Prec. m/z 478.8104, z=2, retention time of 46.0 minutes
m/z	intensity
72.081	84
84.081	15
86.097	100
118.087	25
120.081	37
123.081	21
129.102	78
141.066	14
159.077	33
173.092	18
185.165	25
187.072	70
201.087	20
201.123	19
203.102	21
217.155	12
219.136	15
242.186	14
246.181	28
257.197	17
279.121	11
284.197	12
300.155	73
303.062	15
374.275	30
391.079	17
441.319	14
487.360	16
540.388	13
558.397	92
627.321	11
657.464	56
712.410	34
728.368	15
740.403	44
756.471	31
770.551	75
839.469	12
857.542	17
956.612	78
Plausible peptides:
1) GELVAIKKV: 65%
2) GELVALKKV: 15%
3) GEIVALKKV: 15%
Measured neutral mass: 955.606 Da
Assignments (top candidate):
118.087 y1 +V
246.181 y2 +K
374.275 y3 +K
487.360 y4 +I
558.397 y5 +A
657.464 y6 +V
770.551 y7 +L
187.072 b2 +GE
300.155 b3 +L
159.077 a2
956.612 parent
242.186 internal IK
257.197 internal KK
284.197 internal LVA
441.319 internal AIKK
72.081 Imm-V
84.081 Imm-K-NH3
86.097 Imm-L/I

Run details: Taxonomy: Homo sapiens. Conditions of this sample: material: lung tumor tissue; clinical group: non-small cell lung carcinoma; extract: MHC class I immunoprecipitation (W6/32), eluted peptides. These are peptides measured without any protease digest. Measured on orbitrap.